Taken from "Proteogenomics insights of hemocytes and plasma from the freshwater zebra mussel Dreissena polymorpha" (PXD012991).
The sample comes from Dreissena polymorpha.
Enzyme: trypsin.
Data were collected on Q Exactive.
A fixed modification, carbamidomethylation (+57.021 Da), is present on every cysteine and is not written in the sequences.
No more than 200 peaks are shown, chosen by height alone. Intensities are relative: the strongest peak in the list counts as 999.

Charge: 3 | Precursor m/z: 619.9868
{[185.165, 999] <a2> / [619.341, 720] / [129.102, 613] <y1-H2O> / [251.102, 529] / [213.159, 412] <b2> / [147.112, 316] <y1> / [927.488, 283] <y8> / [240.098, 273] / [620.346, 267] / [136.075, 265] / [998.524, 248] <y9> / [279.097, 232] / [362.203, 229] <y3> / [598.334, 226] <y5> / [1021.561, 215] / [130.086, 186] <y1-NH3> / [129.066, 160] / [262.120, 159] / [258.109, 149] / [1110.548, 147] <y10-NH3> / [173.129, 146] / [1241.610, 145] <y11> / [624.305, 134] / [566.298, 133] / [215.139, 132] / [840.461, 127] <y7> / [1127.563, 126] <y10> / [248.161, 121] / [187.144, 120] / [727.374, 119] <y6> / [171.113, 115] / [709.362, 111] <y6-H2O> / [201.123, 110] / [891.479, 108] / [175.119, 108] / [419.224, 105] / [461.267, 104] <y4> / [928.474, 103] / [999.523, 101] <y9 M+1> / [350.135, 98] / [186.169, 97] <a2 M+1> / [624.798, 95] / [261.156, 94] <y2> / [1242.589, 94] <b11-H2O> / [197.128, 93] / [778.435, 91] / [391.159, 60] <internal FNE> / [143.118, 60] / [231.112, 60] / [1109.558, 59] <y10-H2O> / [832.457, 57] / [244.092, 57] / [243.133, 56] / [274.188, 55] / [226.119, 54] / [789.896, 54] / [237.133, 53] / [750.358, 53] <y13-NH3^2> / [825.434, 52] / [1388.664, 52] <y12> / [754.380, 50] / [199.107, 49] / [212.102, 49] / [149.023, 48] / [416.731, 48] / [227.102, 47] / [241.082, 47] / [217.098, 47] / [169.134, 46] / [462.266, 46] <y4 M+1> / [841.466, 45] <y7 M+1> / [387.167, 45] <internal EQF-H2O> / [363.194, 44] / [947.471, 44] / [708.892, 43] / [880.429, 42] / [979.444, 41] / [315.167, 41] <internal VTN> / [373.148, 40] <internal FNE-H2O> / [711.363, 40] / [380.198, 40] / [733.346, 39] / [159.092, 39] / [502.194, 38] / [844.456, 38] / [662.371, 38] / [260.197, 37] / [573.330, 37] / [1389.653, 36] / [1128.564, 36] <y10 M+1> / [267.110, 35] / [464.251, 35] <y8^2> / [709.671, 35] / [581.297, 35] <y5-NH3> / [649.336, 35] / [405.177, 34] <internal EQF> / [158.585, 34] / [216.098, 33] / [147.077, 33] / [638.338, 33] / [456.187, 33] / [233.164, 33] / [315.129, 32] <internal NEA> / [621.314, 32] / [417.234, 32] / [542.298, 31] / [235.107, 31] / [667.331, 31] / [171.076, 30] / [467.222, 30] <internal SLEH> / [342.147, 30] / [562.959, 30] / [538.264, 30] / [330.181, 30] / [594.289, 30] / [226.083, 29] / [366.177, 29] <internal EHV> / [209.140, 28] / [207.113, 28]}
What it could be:
* VLEQFNEASLEHVTNK | high, 90%
Elemental formula: C81H128N22O28 | Error: +6.3 ppm | Backbone bonds with an ion: 13 of 15 | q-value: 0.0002 | Measured neutral mass: 1856.939 Da
Probable second peptide in the scan: TPEGINVKPVYTVVDTK (3+), giving b2 = 199.107, y2 = 248.161, y6 = 662.371, b7 = 711.363, y7 = 825.434, y9 = 1021.561